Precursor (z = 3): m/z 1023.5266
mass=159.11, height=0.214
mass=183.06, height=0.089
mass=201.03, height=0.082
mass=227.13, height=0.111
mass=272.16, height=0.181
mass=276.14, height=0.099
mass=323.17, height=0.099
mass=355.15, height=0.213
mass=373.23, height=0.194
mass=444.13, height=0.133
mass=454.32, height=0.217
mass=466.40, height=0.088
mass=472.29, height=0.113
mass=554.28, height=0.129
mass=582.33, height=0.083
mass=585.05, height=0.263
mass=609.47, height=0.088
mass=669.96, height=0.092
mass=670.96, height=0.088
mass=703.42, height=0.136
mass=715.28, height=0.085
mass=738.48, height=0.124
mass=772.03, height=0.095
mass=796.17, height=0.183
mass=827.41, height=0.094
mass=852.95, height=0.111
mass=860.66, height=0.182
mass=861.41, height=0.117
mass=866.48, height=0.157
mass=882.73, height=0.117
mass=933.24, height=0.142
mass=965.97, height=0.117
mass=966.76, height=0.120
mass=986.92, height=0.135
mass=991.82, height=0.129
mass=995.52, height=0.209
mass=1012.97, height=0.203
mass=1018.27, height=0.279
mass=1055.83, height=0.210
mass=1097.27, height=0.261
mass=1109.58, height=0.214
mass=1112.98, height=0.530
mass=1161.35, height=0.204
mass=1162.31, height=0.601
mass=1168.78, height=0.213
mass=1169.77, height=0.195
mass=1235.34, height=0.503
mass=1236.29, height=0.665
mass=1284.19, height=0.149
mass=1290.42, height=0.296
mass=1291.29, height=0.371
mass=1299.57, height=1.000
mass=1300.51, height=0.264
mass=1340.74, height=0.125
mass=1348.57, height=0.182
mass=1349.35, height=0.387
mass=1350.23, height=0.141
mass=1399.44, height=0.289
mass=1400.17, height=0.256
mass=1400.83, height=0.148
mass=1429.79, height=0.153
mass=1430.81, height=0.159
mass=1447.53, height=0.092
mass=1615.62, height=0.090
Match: SALTVQFVTGTFIEKYDPTIEDFYRK (0.90)
Elemental formula: C143H214N32O43
Calculated mass: 3067.5543 Da
Precursor mass error: +1.2 ppm
Intensity explained: 31%
Bond coverage: 7 of 25
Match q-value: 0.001
Observed mass: 3067.558 Da
Order taken from the database: S1-A2, F7-D17, P18-F23, Y24-K26
Peak labels:
mass=159.11, height=0.214 [b2]
mass=183.06, height=0.089 [unassigned]
mass=201.03, height=0.082 [unassigned]
mass=227.13, height=0.111 [unassigned]
mass=272.16, height=0.181 [b3]
mass=276.14, height=0.099 [unassigned]
mass=323.17, height=0.099 [unassigned]
mass=355.15, height=0.213 [b4-H2O]
mass=373.23, height=0.194 [b4]
mass=444.13, height=0.133 [unassigned]
mass=454.32, height=0.217 [b5-H2O]
mass=466.40, height=0.088 [y3]
mass=472.29, height=0.113 [b5]
mass=554.28, height=0.129 [unassigned]
mass=582.33, height=0.083 [b6-H2O]
mass=585.05, height=0.263 [y9(2+)]
mass=609.47, height=0.088 [unassigned]
mass=669.96, height=0.092 [unassigned]
mass=670.96, height=0.088 [unassigned]
mass=703.42, height=0.136 [unassigned]
mass=715.28, height=0.085 [unassigned]
mass=738.48, height=0.124 [unassigned]
mass=772.03, height=0.095 [unassigned]
mass=796.17, height=0.183 [unassigned]
mass=827.41, height=0.094 [unassigned]
mass=852.95, height=0.111 [unassigned]
mass=860.66, height=0.182 [unassigned]
mass=861.41, height=0.117 [unassigned]
mass=866.48, height=0.157 [unassigned]
mass=882.73, height=0.117 [unassigned]
mass=933.24, height=0.142 [y23(3+)]
mass=965.97, height=0.117 [unassigned]
mass=966.76, height=0.120 [unassigned]
mass=986.92, height=0.135 [unassigned]
mass=991.82, height=0.129 [unassigned]
mass=995.52, height=0.209 [unassigned]
mass=1012.97, height=0.203 [unassigned]
mass=1018.27, height=0.279 [unassigned]
mass=1055.83, height=0.210 [unassigned]
mass=1097.27, height=0.261 [unassigned]
mass=1109.58, height=0.214 [unassigned]
mass=1112.98, height=0.530 [unassigned]
mass=1161.35, height=0.204 [unassigned]
mass=1162.31, height=0.601 [unassigned]
mass=1168.78, height=0.213 [y9]
mass=1169.77, height=0.195 [y9 13C]
mass=1235.34, height=0.503 [y20(2+)]
mass=1236.29, height=0.665 [unassigned]
mass=1284.19, height=0.149 [unassigned]
mass=1290.42, height=0.296 [unassigned]
mass=1291.29, height=0.371 [unassigned]
mass=1299.57, height=1.000 [y21(2+)]
mass=1300.51, height=0.264 [unassigned]
mass=1340.74, height=0.125 [unassigned]
mass=1348.57, height=0.182 [y22(2+)]
mass=1349.35, height=0.387 [unassigned]
mass=1350.23, height=0.141 [unassigned]
mass=1399.44, height=0.289 [y23(2+)]
mass=1400.17, height=0.256 [unassigned]
mass=1400.83, height=0.148 [unassigned]
mass=1429.79, height=0.153 [unassigned]
mass=1430.81, height=0.159 [unassigned]
mass=1447.53, height=0.092 [unassigned]
mass=1615.62, height=0.090 [unassigned]

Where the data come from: The sample was sourced from Mus musculus. The study maps proteins that bind the glutamate receptor delta-1 (GluD1) at developing synapses, to explain how it organises inhibitory synapses. GluD1 was immunoprecipitated from synaptic membrane fractions of postnatal day 15 mouse brains in three independent replicates, each compared with a control pull-down using total rabbit IgG. Conditions of this sample: strain: Swiss; material: brain synaptic membrane fraction; time: postnatal day 15; extract: immunoprecipitation, on-bead tryptic digest. Protease for the digest: trypsin. Instrument used: Orbitrap Fusion Lumos. Fragmentation used: HCD. Expect fragment mass errors of up to 0.5 m/z.